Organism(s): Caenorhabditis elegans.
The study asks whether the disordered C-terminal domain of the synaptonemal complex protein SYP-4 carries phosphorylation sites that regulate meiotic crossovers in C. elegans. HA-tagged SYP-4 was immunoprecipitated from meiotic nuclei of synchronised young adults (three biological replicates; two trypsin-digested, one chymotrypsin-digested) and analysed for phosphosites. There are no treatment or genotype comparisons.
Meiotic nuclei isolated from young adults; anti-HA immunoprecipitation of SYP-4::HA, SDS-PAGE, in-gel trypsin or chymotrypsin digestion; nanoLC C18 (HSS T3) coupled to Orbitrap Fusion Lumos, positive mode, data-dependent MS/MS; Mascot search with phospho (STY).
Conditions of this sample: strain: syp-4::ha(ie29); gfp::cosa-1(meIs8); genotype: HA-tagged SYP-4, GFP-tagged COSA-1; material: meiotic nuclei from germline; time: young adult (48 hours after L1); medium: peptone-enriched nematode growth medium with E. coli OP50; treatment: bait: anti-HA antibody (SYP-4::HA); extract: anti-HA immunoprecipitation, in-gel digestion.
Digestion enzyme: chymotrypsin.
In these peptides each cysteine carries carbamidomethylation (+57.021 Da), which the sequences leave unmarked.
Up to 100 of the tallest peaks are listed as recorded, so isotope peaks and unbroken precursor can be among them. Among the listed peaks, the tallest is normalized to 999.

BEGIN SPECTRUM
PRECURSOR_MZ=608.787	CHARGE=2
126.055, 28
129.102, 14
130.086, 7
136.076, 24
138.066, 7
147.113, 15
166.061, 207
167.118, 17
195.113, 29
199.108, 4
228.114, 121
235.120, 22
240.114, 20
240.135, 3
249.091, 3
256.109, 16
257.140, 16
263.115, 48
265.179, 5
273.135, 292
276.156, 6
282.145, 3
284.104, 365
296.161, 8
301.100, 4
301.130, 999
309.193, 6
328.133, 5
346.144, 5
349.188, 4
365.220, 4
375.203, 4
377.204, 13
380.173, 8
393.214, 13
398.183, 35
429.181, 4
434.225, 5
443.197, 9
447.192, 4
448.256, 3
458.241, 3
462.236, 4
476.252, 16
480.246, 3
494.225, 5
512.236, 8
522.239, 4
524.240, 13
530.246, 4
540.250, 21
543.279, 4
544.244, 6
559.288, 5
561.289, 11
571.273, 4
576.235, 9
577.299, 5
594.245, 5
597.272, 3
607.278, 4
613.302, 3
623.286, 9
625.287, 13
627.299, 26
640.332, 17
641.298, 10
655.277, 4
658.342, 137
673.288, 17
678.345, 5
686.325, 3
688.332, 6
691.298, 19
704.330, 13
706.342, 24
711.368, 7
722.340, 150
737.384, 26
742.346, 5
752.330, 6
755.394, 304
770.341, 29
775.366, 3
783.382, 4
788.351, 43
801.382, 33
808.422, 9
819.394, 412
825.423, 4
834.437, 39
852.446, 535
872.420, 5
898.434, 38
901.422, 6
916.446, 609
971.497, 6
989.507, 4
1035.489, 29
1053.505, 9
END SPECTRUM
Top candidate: YHPPPTM[Oxidation]TEK
P(correct): 99%
Modifications: oxidation on M7; Formula: C54H81N13O17S; Explained intensity: 76%; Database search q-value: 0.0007; Source protein: Small ribosomal subunit protein uS15m (mrps-15, Q9NAP9); Location: 321-330; Precursor neutral mass: 1215.559 Da; Order not shown by the fragments: none
What each peak is:
b2: 301.130
y8: 916.446
y8-CH4SO: 852.446
y7: 819.394
y7-CH4SO: 755.394
a2: 273.135
y6: 722.340
y6-CH4SO: 658.342
y8-H2O: 898.434
b3: 398.183
y7-H2O: 801.382
y9-H2O: 1035.489
int(PP): 195.113
imm. Y: 136.076
int(HP): 235.120
int(PPPTM[Oxidation]): 540.250
int(PP-CO): 167.118
int(PPTM[Oxidation]TE): 673.288
y1: 147.113
y1-H2O: 129.102
int(PPPT): 393.214
y4: 524.240
y3: 377.204
y6-H2O: 704.330
y5: 625.287
y5-CH4SO: 561.289
int(PPPTM[Oxidation]T): 641.298
int(PTM[Oxidation]TE): 576.235
y9: 1053.505
int(PPTM[Oxidation]): 443.197
b3-H2O: 380.173
int(PPT): 296.161
y1-NH3: 130.086
int(PPTM[Oxidation]T): 544.244
y2: 276.156
int(PTM[Oxidation]): 346.144
int(PTM[Oxidation]-H2O): 328.133
y9-CH4SO: 989.507
int(PTM[Oxidation]T): 447.192
int(PT): 199.108
int(TM[Oxidation]): 249.091